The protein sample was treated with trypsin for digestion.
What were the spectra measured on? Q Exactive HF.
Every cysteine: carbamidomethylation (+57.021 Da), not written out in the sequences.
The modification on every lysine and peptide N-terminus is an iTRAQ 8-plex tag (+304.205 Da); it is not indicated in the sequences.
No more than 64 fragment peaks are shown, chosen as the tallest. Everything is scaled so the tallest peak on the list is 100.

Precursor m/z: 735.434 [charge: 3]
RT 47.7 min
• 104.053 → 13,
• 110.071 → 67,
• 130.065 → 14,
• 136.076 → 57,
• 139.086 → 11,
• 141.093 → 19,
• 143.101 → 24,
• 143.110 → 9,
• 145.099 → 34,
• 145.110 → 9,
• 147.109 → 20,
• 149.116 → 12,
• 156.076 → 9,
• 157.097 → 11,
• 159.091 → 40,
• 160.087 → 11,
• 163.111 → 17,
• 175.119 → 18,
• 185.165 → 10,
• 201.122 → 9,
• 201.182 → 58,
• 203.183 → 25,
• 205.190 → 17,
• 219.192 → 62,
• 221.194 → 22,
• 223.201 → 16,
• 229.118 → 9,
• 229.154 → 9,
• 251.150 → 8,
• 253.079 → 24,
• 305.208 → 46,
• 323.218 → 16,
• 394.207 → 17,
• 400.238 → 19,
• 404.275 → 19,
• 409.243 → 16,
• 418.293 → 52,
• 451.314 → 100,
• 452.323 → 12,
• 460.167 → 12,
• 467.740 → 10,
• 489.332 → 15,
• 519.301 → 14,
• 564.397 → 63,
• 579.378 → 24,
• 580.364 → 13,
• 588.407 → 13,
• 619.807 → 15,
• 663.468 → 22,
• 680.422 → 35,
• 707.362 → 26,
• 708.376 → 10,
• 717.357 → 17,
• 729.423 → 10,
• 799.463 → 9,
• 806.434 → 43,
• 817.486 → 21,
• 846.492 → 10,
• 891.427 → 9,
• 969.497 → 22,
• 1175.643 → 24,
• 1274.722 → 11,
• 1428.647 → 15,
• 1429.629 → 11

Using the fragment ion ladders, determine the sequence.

The precursor ion (m/z 735.434, charge 3+) has a neutral mass of 2203.280 Da.

In the y series, reading runs from the C-terminus and begins at water plus a proton (19.018):
y1 451.314: +432.296 = K(+304.21)
y? 579.378: +128.064 = a gap that fits Q, or A + G (order open)
y? 680.422: +101.044 = T
y? 817.486: +137.064 = H
Subtracting the last y ion from MH+: 1386.80 = a stretch of undetermined residues

From the N-terminus, the b series, with one proton (1.007) as its origin:
b1 418.293: +417.286 = L/I with the terminal +304.21
b2 489.332: +71.039 = A
b3 588.407: +99.075 = V
b5 846.492: +258.085 = maybe E + E
b? 1175.643: +329.151 = a stretch of undetermined residues
b? 1274.722: +99.079 = V

Between the cleavages of b 1274.722 and y 817.486, by the precursor mass: 113.09 = L/I

Together the steps give LAV<258.085><329.151>VLHT<128.064>K, with each open stretch written as its mass. L is written for L/I.

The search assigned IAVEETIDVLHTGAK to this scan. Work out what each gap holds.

EE weighs 258.085, for the gap of 258.085.
TID weighs 329.159, for the gap of 329.151.
GA weighs 128.059, for the gap of 128.064.
Peptide mass: 2203.267 Da (calculated).

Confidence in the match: secure
Annotated peaks: 451.314 y1, 110.071 imm. H, 418.293 b1, 680.422 y4, 579.378 y3, 1175.643 b8, 817.486 y5, 400.238 y5-H2O 2+, 409.243 y5 2+, 489.332 b2, 588.407 b3, 1274.722 b9, 846.492 b5, 729.423 parent-H2O 3+, 799.463 y5-H2O